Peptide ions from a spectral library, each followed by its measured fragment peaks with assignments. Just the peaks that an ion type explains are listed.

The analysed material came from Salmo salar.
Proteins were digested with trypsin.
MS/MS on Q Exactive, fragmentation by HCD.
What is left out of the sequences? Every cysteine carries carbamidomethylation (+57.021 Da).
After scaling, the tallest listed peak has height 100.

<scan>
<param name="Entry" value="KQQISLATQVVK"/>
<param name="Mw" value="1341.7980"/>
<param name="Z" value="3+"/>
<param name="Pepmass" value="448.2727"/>
<masses>129.102 120.081 645.391 385.219 147.112 574.357 246.181 101.072 585.335 329.182 130.086 567.323 173.128 368.193 283.141 498.303 400.217 758.477 257.160 240.133 345.248 301.152 698.419 481.277 627.378 456.286 284.657 367.210 311.171 239.149</masses>
<heights>100.0 41.5 32.5 32.0 30.0 28.6 25.0 23.6 21.9 21.7 20.7 20.1 20.0 18.1 18.0 15.0 14.2 13.8 8.4 8.3 8.0 7.0 6.9 6.1 5.5 5.2 4.7 4.6 4.2 4.1</heights>
<ann>"y1-H2O" "b2-H2O²⁺" "y6" "b3" "y1" "y5" "y2" "immonium Q" "b5" "QIS internal" "y1-NH3" "b5-H2O" "y3²⁺" "b3-NH3" "ATQ-H2O internal" "b4" "ATQV internal" "y7" "b2" "b2-NH3" "y3" "ATQ internal" "b6" "b4-NH3" "y6-H2O" "y4-NH3" "b5-NH3²⁺" "b3-H2O" "QIS-H2O internal" "b2-H2O"</ann>
</scan>
Match confidence: very high, 99%

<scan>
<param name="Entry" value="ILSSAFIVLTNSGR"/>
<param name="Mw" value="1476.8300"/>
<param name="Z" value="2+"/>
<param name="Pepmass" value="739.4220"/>
<masses>746.415 199.180 1251.667 120.081 859.502 1006.565 647.347 227.174 534.263 228.098 1077.600 393.176 175.119 246.108 1164.633 319.173 433.213 314.205 359.193 261.160 219.112 472.277 232.140 201.123 601.334 454.264 183.112 332.196 213.160 302.147</masses>
<heights>100.0 76.4 73.2 66.4 58.4 56.7 47.5 44.2 33.6 23.7 22.3 18.4 16.6 15.0 14.3 7.8 7.7 7.6 7.0 5.2 5.1 4.7 4.6 4.5 4.5 4.4 3.9 3.9 3.9 3.5</heights>
<ann>"y7" "a2" "y12" "immonium F" "y8" "y9" "y6" "b2" "y5" "SSA-H2O internal" "y10" "SSAF internal" "y1" "SSA internal" "y11" "y3" "y4" "b3" "LSSA internal" "FI internal" "AF internal" "b5" "y2" "LS internal" "b6-H2O" "b5-H2O" "LS-H2O internal" "AFI internal" "IV internal" "y3-NH3"</ann>
</scan>
Match confidence: very high, 99%

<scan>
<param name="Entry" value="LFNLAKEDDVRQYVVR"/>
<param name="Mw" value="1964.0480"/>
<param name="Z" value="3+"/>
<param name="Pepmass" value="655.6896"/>
<masses>460.277 739.393 852.953 175.119 233.165 795.930 375.202 703.874 926.489 261.160 200.140 670.386 639.827 575.301 136.075 262.119 228.136</masses>
<heights>100.0 54.9 31.4 28.3 27.2 24.6 19.8 10.2 10.2 10.1 7.8 7.2 6.5 6.1 5.9 5.8 4.4</heights>
<ann>"y7²⁺" "y12²⁺" "y14²⁺" "y1" "a2" "y13²⁺" "b3" "y11²⁺" "y15²⁺" "b2" "AK internal" "b6-NH3" "y10²⁺" "y9²⁺" "immonium Y" "FN internal" "NL internal"</ann>
</scan>
Match confidence: very high, 99%

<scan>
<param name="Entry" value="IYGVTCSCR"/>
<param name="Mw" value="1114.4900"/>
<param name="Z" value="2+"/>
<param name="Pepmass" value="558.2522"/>
<masses>86.098 136.076 839.349 249.160 683.259 334.176 1002.414 277.154 175.119 582.216 221.092 782.327 422.181 405.156 318.123 822.322 335.147 158.093 248.069 112.087 193.097 133.043 240.135 258.146</masses>
<heights>100.0 89.5 62.0 55.2 34.0 16.6 15.8 13.4 10.9 8.4 7.6 7.5 5.3 5.2 2.0 1.8 1.5 1.4 1.4 1.3 1.3 1.2 1.1 1.0</heights>
<ann>"immonium L/I" "immonium Y" "y7" "a2" "y5" "b3" "y8" "b2" "y1" "y4" "YG internal" "y6" "y3" "y3-NH3" "y2-NH3" "y7-NH3" "y2" "y1-NH3" "CS internal" "immonium R-NH3" "YG-CO internal" "immonium C(cam)" "GVT-H2O internal" "GVT internal"</ann>
</scan>
Match confidence: very high, 99%